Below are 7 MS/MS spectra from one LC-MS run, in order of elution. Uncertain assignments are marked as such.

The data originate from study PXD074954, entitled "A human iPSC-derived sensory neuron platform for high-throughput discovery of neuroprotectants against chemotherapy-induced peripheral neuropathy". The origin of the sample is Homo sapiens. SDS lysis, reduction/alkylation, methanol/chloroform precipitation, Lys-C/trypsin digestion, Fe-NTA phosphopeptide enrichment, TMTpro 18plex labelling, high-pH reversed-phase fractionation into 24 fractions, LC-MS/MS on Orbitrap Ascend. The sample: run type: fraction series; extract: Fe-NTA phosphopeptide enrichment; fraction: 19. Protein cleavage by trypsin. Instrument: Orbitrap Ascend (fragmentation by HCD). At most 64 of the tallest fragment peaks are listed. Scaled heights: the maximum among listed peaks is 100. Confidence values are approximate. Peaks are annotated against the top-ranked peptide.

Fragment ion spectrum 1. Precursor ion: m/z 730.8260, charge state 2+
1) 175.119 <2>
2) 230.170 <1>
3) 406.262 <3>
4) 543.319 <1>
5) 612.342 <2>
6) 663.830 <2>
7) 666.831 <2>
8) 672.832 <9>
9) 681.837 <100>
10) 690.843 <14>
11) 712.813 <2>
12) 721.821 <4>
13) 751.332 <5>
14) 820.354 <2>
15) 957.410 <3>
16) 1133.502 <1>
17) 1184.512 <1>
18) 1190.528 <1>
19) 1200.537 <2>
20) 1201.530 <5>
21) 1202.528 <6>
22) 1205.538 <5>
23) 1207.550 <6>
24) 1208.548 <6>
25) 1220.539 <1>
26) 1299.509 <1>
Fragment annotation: y1 +R 175.119, y9 751.332, b1 +(tmtpro)-T 406.262, b2 +H 543.319, y10-H3PO4 820.354, y11-H3PO4 957.410, b3-H3PO4 612.342, precursor-H3PO4²⁺ 681.837, precursor-H2O²⁺ 721.821
ID: (tmtpro)-THS(ph)GSSGGSGSR [85%]
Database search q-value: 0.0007

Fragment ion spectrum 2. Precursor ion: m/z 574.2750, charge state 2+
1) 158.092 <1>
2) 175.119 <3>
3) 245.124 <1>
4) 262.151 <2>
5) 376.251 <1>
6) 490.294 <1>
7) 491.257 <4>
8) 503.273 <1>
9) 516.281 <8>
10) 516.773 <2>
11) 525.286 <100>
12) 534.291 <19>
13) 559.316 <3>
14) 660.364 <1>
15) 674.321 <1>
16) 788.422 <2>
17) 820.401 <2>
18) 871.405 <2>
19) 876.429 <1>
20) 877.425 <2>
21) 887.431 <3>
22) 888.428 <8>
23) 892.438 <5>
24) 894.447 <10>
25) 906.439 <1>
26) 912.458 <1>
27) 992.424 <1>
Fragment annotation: y1 +R 175.119, y2 +S 262.151, y4 +TQ 491.257, b1 +(tmtpro)-A 376.251, b2 +N 490.294, y1-NH3 158.092, y2-NH3 245.124, y6-H3PO4 674.321, b3-H3PO4 559.316, b4-H3PO4 660.364, b5-H3PO4 788.422, precursor-H3PO4²⁺ 525.286
ID: (tmtpro)-ANS(ph)TQSR [98%]
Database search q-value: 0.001

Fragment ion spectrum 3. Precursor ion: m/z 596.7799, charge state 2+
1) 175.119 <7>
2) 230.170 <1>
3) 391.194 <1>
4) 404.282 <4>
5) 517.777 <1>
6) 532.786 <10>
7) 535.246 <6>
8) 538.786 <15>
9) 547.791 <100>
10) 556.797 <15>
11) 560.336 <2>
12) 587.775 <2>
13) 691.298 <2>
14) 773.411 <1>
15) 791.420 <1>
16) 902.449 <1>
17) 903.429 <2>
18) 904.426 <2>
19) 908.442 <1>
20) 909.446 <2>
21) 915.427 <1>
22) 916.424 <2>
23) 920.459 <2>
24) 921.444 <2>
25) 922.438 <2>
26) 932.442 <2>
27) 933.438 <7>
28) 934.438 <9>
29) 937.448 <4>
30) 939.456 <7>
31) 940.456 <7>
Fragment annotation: y1 +R 175.119, y3 +SE 391.194, y5 +GS 535.246, b1 +(tmtpro)-V 404.282, y7-H3PO4 691.298, b3-H3PO4 560.336, b6-H3PO4 791.420, b7-H3PO4 920.459, precursor-H3PO4²⁺ 547.791, precursor-H2O²⁺ 587.775
ID: (tmtpro)-VSS(ph)GSSER [60%]; else (tmtpro)-VS(ph)SGSSER [35%]

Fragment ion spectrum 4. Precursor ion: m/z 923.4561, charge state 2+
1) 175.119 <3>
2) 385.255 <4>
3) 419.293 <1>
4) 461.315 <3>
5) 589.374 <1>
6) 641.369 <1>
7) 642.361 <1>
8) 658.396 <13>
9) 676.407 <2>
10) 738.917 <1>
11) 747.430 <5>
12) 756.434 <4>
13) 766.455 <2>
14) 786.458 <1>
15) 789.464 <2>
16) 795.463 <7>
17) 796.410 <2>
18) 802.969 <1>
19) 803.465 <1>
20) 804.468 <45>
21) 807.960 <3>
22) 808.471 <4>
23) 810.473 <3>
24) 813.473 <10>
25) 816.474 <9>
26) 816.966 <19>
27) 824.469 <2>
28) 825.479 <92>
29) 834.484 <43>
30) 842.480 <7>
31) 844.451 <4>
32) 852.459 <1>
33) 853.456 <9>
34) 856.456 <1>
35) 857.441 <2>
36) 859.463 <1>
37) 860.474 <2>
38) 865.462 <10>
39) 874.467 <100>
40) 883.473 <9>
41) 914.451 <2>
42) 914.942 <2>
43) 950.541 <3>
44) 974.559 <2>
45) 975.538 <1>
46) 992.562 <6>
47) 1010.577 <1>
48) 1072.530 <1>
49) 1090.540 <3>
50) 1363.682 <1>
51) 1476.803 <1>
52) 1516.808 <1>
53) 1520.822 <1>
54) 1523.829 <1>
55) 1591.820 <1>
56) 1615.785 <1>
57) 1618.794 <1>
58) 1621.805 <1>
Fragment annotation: y1 +R 175.119, y3 +PI 385.255, y9 1090.540, b1 +(tmtpro)-R 461.315, b2 +Q 589.374, y7-H3PO4 808.471, y9-H3PO4 992.562, y9-H2O 1072.530, b3-H3PO4 658.396, b5-H3PO4 842.480, b9-H3PO4 1363.682, precursor-H3PO4²⁺ 874.467, precursor-H2O²⁺ 914.451, precursor-NH3²⁺ 914.942
ID: (tmtpro)-RQS(ph)PSPS(ph)TRPIR [45%]; else (tmtpro)-RQS(ph)PSPST(ph)RPIR [20%]; else (tmtpro)-RQSPS(ph)PS(ph)TRPIR [20%]; else (tmtpro)-RQSPS(ph)PST(ph)RPIR [10%]

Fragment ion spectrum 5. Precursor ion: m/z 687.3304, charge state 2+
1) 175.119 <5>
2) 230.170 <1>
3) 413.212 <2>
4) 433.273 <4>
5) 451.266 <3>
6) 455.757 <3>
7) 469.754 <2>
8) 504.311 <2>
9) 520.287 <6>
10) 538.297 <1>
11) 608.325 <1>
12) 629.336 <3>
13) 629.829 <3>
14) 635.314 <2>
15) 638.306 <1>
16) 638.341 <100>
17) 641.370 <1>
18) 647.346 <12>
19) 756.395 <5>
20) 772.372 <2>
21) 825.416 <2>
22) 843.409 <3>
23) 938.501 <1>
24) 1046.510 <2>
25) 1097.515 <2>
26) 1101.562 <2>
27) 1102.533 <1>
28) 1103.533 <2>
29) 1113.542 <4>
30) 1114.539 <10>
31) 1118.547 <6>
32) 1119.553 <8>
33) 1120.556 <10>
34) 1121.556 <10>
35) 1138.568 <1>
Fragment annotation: y1 +R 175.119, y3 +LY 451.266, b1 +(tmtpro)-Q 433.273, b2 +A 504.311, b3 +H 641.370, b4 +D 756.395, y4-H3PO4 520.287, y5-H3PO4 635.314, y6-H3PO4 772.372, y7-H3PO4 843.409, b5-H3PO4 825.416, b5-H3PO4²⁺ 413.212, b6-H3PO4 938.501, b6-H3PO4²⁺ 469.754, b7-H3PO4 1101.562, precursor-H3PO4²⁺ 638.341
ID: (tmtpro)-QAHDS(ph)LYR [99%]
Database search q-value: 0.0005

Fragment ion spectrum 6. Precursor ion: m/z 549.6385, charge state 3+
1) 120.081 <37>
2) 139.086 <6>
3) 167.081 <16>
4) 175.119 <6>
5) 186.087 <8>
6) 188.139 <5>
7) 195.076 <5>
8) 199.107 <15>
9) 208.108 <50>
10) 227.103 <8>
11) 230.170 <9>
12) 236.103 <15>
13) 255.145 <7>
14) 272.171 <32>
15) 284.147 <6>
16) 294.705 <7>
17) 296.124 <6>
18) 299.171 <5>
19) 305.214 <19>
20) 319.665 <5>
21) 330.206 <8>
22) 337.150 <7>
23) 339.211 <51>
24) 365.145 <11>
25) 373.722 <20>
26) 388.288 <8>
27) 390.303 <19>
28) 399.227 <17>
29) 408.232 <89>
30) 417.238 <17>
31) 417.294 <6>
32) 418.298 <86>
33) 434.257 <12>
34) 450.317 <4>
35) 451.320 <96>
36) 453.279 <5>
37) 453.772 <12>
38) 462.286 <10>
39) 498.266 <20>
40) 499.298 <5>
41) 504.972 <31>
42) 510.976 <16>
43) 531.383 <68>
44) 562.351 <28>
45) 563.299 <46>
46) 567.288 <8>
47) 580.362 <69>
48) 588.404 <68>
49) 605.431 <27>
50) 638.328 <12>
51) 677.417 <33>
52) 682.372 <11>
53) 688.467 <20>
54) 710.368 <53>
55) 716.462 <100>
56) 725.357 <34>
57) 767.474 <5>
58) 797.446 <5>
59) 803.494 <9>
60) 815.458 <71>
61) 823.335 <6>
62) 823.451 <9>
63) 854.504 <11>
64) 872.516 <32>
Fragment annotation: y1 +K(tmtpro) 451.320, y2 +E 580.362, y3 +P 677.417, y3²⁺ 339.211, b1 +(tmtpro)-I 418.298, b2 +L 531.383, b3 +G 588.404, b4 +Q 716.462, b5 +S 803.494, y2-H2O 562.351, y3-H2O²⁺ 330.206, y4-H3PO4²⁺ 373.722, y5-H3PO4²⁺ 417.238, b6-H3PO4 872.516, a1 390.303, a4 688.467, GQ internal 186.087, PE-CO internal 199.107, PE internal 227.103, LGQ internal 299.171, whole tag 305.214
ID: (tmtpro)-ILGQSS(ph)PEK(tmtpro) [99%]
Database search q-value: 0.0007

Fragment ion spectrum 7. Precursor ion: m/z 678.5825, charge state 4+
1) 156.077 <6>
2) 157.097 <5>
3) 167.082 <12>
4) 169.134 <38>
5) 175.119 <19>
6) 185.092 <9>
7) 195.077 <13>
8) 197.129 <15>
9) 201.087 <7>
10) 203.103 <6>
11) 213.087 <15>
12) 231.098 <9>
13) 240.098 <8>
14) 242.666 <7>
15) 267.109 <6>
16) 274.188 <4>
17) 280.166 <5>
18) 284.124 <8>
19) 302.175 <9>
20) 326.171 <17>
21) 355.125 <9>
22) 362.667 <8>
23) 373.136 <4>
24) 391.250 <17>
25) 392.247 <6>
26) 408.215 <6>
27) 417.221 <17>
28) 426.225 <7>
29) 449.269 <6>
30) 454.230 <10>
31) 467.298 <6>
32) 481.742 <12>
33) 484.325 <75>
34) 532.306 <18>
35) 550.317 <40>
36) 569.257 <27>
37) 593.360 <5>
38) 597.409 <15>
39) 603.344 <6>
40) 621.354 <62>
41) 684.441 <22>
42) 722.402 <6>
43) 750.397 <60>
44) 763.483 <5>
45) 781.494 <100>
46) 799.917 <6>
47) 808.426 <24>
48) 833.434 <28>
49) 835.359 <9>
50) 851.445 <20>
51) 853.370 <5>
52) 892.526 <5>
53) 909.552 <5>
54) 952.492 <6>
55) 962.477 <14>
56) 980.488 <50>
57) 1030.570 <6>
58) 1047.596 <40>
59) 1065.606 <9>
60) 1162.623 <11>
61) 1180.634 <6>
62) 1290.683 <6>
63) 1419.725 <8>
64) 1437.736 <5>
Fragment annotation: y1 +R 175.119, y2 +V 274.188, y4 +PL 484.325, y4²⁺ 242.666, y5 +L 597.409, y6 +S 684.441, y7 +P 781.494, y7²⁺ 391.250, y8 +Q 909.552, b1 +(tmtpro)-S 392.247, b2 +G 449.269, b3 +T 550.317, b4 +A 621.354, b5 +E 750.397, b6 +T 851.445, b7 +E 980.488, y4-NH3 467.298, y7-H2O 763.483, y8-NH3 892.526, y10-H3PO4 1065.606, y11-H3PO4 1180.634, y13-H3PO4 1437.736, b3-H2O 532.306, b4-H2O 603.344, b6-H2O 833.434, b7-H2O 962.477, a4 593.360, a5 722.402, a7 952.492, PS-CO internal 157.097, PS-H2O internal 167.082, PV-CO internal 169.134, PS internal 185.092, PV internal 197.129, AE internal 201.087, ET-CO internal 203.103, ET-H2O internal 213.087, ET internal 231.098, EPV internal 326.171, EQD-H2O internal 355.125, EQD internal 373.136, PVEQ internal 454.230, PVEQD internal 569.257
ID: (tmtpro)-SGTAETEPVEQDSS(ph)QPSLPLVR [55%]; else (tmtpro)-SGTAETEPVEQDS(ph)SQPSLPLVR [40%]